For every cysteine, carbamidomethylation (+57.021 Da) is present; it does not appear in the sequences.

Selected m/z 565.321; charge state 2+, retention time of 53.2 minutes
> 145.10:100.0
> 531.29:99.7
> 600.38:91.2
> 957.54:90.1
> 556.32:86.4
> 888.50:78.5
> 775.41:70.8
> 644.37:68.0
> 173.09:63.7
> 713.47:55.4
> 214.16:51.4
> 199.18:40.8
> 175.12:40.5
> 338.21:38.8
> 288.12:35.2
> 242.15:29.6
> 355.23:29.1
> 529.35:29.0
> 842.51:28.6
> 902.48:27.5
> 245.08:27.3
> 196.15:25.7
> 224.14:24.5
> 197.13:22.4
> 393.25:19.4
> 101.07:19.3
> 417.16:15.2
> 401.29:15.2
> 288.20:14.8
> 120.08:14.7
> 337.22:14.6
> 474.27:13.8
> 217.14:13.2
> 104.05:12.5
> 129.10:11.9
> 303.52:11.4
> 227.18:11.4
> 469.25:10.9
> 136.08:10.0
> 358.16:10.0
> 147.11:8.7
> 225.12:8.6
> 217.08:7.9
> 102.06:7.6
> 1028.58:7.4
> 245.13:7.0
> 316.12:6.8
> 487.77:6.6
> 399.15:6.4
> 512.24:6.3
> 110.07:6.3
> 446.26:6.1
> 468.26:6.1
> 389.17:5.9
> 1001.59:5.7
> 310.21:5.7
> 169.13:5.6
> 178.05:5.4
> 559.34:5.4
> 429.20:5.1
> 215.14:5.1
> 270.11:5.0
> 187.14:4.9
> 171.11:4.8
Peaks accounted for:
175.12	y1 +R
474.27	y4 +GLE
531.29	y5 +G
644.37	y6 +I
775.41	y7 +M
888.50	y8 +L
1001.59	y9 +L
242.15	b2 +QL
355.23	b3 +L
224.14	b2-H2O
225.12	b2-NH3
337.22	b3-H2O
338.21	b3-NH3
468.26	b4-H2O
469.25	b4-NH3
101.07	a1
214.16	a2
556.32	p-H2O^2+
171.11	int(IG)
199.18	int(LL-CO)
217.14	int(LM-CO)
227.18	int(LL)
245.13	int(LM)
102.06	imm. E
104.05	imm. M
Best match: QLLMIGGLER
ID confidence: toss-up
Alternatives: QLLMIGGIER (toss-up)
Leucine and isoleucine cannot be told apart here.

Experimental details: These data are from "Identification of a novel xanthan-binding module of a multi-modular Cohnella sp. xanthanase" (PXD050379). Sample organism: Cohnella sp. Proteolysis was carried out with trypsin. Data were collected with HCD fragmentation on Q Exactive HF.